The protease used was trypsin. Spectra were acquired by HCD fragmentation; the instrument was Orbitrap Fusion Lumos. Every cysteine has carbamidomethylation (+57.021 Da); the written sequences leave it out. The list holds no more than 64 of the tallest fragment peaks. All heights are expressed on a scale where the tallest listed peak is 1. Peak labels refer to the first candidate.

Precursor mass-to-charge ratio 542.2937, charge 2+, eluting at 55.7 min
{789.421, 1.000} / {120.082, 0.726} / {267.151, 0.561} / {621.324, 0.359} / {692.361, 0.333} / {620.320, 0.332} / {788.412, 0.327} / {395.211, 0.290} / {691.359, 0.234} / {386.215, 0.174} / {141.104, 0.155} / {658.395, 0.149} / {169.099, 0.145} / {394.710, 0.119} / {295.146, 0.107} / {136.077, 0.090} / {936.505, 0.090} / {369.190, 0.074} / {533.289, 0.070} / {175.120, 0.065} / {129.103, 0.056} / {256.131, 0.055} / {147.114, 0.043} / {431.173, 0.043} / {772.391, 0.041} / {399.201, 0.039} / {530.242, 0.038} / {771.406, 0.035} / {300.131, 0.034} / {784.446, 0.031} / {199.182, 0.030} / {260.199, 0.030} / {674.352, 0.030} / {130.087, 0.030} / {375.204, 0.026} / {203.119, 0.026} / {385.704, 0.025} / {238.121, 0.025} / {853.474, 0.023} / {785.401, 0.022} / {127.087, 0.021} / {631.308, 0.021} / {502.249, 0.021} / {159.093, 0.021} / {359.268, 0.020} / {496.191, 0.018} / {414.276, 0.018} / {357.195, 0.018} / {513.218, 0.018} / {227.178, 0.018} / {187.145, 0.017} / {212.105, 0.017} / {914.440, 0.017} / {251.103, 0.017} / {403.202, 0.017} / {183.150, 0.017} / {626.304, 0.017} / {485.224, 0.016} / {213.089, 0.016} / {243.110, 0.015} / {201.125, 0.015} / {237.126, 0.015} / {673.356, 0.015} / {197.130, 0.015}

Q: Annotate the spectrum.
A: 147.11 [y1 +K], 260.20 [y2 +L], 359.27 [y3 +V], 658.40 [y6 +GNQ], 936.51 [y8 +FM], 295.15 [b2 +FF], 129.10 [y1-H2O], 130.09 [y1-NH3], 267.15 [a2], 533.29 [prec-H2O++], 243.11 [internal NQ], 300.13 [internal GNQ], 399.20 [internal GNQV], 431.17 [internal MGNQ], 120.08 [imm. F]

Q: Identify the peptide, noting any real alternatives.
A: FFMGNQVLK (0.99)
Likely co-fragmented peptide: FFPASFPNR (2+, m/z 541.78): 175.12 [y1], 386.22 [y3], 620.32 [y5], 691.36 [y6], 788.41 [y7]